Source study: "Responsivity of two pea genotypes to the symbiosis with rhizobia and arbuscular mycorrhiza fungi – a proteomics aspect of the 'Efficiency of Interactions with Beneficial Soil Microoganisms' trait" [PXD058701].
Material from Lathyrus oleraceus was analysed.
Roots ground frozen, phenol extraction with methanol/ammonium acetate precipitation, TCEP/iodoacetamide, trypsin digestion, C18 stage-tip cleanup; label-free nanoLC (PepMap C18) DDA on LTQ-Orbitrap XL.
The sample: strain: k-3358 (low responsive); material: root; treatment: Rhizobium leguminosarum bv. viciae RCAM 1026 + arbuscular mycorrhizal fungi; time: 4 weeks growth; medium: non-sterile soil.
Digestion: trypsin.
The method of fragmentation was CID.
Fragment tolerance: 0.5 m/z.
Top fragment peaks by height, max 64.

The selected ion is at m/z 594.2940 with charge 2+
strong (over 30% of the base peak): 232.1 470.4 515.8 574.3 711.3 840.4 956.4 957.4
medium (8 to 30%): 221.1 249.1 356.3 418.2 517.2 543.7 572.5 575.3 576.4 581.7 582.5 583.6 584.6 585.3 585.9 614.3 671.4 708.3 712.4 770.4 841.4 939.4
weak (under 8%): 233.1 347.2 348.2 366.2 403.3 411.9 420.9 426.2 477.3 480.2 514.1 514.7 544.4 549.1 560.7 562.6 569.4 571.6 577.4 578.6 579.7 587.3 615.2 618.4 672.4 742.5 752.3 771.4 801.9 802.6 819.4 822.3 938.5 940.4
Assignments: {"a2": 221.1, "y2": 232.1, "b2": 249.1, "y3": 347.2, "b3": 348.2, "y7++": 356.3, "y4": 418.2, "y9++": 470.4, "b4": 477.3, "y5": 517.2, "y10++": 543.7, "y6": 574.3, "y6 isotope": 575.3, "p-H2O++": 585.3, "b5": 614.3, "b5 isotope": 615.2, "y7": 711.3, "y7 isotope": 712.4, "b7-H2O": 752.3, "b7": 770.4, "b7 isotope": 771.4, "y8-H2O": 822.3, "y8": 840.4, "b9-H2O": 938.5, "y9": 939.4, "y9 isotope": 940.4, "b9": 956.4, "b9 isotope": 957.4}
Peptide call: TFVEHGVADGR (high)
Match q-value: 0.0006